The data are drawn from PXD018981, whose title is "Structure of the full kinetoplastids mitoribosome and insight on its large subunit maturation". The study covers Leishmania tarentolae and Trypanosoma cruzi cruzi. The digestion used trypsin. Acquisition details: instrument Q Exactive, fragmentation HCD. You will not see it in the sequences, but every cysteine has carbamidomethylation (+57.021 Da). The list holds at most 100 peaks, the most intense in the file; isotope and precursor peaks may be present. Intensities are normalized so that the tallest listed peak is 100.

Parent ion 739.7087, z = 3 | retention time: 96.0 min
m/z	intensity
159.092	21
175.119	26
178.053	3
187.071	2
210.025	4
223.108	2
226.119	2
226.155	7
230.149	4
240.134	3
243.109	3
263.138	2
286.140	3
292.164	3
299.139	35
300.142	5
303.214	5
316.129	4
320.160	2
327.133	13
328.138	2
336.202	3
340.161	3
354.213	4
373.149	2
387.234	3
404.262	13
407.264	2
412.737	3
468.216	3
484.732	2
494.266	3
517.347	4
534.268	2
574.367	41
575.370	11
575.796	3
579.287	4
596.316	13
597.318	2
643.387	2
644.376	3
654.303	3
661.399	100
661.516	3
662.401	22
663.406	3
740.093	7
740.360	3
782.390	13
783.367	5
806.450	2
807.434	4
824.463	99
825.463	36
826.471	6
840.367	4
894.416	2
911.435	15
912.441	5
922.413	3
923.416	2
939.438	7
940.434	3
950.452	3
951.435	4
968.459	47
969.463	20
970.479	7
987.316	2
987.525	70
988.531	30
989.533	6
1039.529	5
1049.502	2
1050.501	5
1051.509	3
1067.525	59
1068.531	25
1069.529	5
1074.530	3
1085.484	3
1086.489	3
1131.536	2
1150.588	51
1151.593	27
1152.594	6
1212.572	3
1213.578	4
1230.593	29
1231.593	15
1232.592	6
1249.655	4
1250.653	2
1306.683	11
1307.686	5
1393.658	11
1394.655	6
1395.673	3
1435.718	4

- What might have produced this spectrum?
  #1 KPQNQWEGVYYYSGITKR (99%)

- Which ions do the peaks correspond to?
  y1 175.119; y2 303.214; y3 404.262; y4 517.347; y5 574.367; y6 661.399; y7 824.463; y7^2 412.737; y8 987.525; y8^2 494.266; y9 1150.588; y9^2 575.796; y10 1249.655; y11 1306.683; y12 1435.718; b2 226.155; b3 354.213; b5 596.316; b6 782.390; b7 911.435; b8 968.459; b8^2 484.732; b9 1067.525; b9^2 534.268; b10 1230.593; b11 1393.658; y3-NH3 387.234; y6-H2O 643.387; y6-NH3 644.376; y7-H2O 806.450; y7-NH3 807.434; b3-H2O 336.202; b4-NH3^2 226.119; b5-NH3 579.287; b7-NH3 894.416; b8-H2O 950.452; b8-NH3 951.435; b9-NH3 1050.501; b10-H2O 1212.572; a9 1039.529; int. EG 187.071; int. TK 230.149; int. QN 243.109; int. VY 263.138; int. EGV 286.140; int. YY-CO 299.139; int. WE 316.129; int. GVY 320.160; int. YY 327.133; int. PQN 340.161; int. WEG 373.149; int. PQNQW 654.303; Imm-W 159.092; int. YY-CO M+1 300.142; int. YY M+1 328.138; y5 M+1 575.370; b5 M+1 597.318; y6 M+1 662.401; y6 M+2 663.406; y7 M+1 825.463; y7 M+2 826.471; b7 M+1 912.441; b8 M+1 969.463; y8 M+1 988.531; y8 M+2 989.533; b9-NH3 M+1 1051.509; b9 M+1 1068.531; b9 M+2 1069.529; y9 M+1 1151.593; y9 M+2 1152.594; b10-H2O M+1 1213.578; b10 M+1 1231.593; b10 M+2 1232.592; y10 M+1 1250.653; y11 M+1 1307.686; b11 M+1 1394.655

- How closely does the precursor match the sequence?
  Compared with the calculated m/z (739.7078), the error amounts to +1.3 ppm.

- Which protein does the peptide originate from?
  Pentacotripeptide-repeat region of PRORP domain-containing protein (LtaPh_2904451, A0A640KL19, Leishmania tarentolae), residues 26 to 43.

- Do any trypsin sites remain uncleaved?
  Missed cleavages: 1; C-terminal to K17.